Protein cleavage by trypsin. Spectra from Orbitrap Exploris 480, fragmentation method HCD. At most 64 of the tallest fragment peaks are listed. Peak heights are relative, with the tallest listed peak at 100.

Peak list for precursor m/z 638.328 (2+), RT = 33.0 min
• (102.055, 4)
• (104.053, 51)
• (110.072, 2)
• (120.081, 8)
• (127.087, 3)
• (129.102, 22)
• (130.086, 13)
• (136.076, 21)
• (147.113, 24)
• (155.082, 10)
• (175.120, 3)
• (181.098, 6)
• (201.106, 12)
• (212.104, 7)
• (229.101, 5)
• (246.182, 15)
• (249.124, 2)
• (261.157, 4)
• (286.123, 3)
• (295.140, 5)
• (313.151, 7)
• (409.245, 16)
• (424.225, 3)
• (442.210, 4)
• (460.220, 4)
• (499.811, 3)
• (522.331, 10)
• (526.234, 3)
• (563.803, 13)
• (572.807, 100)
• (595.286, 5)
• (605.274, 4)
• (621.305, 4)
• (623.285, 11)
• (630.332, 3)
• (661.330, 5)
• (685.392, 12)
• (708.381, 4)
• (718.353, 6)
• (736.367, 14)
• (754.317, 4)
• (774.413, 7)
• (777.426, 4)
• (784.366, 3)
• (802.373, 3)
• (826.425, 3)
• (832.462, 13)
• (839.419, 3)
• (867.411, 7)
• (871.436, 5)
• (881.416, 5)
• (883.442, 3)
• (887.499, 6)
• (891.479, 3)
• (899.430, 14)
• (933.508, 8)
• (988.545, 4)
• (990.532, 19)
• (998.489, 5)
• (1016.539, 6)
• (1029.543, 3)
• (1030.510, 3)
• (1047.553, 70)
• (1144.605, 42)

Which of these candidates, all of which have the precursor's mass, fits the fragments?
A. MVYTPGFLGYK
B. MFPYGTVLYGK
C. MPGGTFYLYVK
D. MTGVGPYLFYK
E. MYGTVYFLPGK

C. For the b and y ions, the match counts are 3 for A, 3 for B, 15 for C, 3 for D and 3 for E.

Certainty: firm, 99%
Matched peaks:
y10(2+) 572.81
y9 1047.55
imm M 104.05
y10 1144.61
y1 147.11
y1-18 129.10
imm Y 136.08
y8 990.53
y3 409.25
y2 246.18
y6 832.46
y10-18(2+) 563.80
y1-17 130.09
y5 685.39
a2 201.11
int(PGGTFY) 623.29
y4 522.33
int(PG) 155.08
imm F 120.08
y7 933.51
int(PGGT) 313.15
int(PGG) 212.10
b8 867.41
b2 229.10
b7 754.32
int(PGGTF) 460.22
int(PG-28) 127.09
b3 286.12
int(FYL) 424.23
y9-18 1029.54
a8 839.42
int(TF) 249.12